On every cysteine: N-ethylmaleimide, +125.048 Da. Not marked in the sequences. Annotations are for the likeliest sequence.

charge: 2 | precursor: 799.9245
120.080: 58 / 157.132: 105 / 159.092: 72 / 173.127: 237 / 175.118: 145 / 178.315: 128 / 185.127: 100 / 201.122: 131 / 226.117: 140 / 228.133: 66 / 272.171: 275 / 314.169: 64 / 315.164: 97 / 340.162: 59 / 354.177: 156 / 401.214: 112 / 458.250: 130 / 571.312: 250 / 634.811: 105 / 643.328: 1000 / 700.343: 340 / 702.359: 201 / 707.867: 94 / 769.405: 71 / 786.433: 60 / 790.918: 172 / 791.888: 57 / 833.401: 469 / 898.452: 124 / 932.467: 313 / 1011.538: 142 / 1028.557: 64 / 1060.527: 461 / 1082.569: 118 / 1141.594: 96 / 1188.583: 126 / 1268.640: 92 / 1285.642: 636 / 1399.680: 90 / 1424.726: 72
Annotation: [(175.118, "y1"), (458.250, "y3"), (786.433, "y6"), (1028.557, "y8"), (707.867, "y11++"), (185.127, "b2"), (314.169, "b3"), (1141.594, "b10"), (1424.726, "b12"), (769.405, "y6-NH3"), (898.452, "y7-NH3"), (1011.538, "y8-NH3"), (1082.569, "y9-NH3"), (1268.640, "y10-NH3"), (157.132, "a2"), (790.918, "precursor-H2O++"), (159.092, "imm. W")]
Sequences that fit:
#1 AIEWAIEATRPWR (confidence 0.50)
#2 ALEWAIEATRPWR (confidence 0.50)
Leucine and isoleucine cannot be told apart here.
Neutral mass: 1597.834 Da
Probable co-eluting peptide: SINPQQVMMGIEPR (2+, m/z 800.40): b2 201.122, y2 272.171, b3 315.164, y3 401.214, y6 702.359, y7 833.401, y8 932.467, y9 1060.527, y10 1188.583, y12 1399.680

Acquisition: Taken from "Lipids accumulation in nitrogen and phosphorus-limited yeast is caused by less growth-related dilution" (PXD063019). The study covers Yarrowia lipolytica and Rhodotorula toruloides. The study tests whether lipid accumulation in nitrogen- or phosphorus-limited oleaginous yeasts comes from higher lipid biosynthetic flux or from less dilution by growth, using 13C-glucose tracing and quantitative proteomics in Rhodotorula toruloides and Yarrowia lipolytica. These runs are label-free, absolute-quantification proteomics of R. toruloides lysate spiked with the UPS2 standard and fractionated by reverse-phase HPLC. Conditions of this sample: strain: IFO0880; material: cells; method: label-free data-dependent acquisition, Orbitrap Fusion Lumos. Digestion: trypsin. The method of fragmentation was HCD.